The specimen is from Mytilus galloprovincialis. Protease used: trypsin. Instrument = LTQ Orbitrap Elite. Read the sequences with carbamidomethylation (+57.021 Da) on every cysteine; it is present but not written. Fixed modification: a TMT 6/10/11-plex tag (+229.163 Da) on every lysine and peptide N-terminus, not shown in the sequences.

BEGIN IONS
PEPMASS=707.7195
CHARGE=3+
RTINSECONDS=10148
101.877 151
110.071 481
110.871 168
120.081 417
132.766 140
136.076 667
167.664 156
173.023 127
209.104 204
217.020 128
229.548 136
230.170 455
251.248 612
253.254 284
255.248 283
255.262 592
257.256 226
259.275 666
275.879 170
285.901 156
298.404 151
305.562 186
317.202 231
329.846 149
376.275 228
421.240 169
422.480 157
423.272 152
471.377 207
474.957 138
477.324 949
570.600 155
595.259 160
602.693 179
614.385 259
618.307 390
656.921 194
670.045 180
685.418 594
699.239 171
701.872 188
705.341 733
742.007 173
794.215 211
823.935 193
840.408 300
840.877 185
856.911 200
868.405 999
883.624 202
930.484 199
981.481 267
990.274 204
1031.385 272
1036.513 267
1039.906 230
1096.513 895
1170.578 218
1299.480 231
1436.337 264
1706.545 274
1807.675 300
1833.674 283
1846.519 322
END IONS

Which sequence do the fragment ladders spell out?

The 3+ precursor ion, m/z 707.7195, has neutral mass 2120.137 Da.

y series, C-terminal residue first, counted from water plus a proton (19.018):
y1 376.275: +357.257 = K(+229.16)
y2 477.324: +101.049 = T
y3 614.385: +137.061 = H
y4 685.418: +71.033 = A
What is left from the last y ion to MH+: 1435.73 = unidentified residues

b ions, from the N-terminus, starting at a proton (1.007):
b1 317.202: +316.195 = S with the terminal +229.16
b3 618.307: +301.105 = a gap that fits D + W (order open)
b4 705.341: +87.034 = S
b5 868.405: +163.064 = Y
b6 981.481: +113.076 = L/I
b7 1096.513: +115.032 = D

Across the two ladders, b 1096.513 to the complement of y 685.418: 340.22 = unidentified residues

Result: S{301.105}SYLD{340.22}AHTK, incomplete where a mass is shown. L = Leu or Ile.

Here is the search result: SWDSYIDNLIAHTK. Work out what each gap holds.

Gap 301.105 -> WD (301.106)
Gap 340.22 -> NLI (340.211)
Whole peptide: calculated 2120.131 Da, measured 2120.137.

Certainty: almost certain, 99%
Marked peaks: 110.07: immonium H; 136.08: immonium Y; 230.17: cleaved tag; 317.20: b1; 376.28: y1; 477.32: y2; 614.39: y3; 618.31: b3; 685.42: y4; 705.34: b4; 840.41: a5; 868.41: b5; 981.48: b6; 1096.51: b7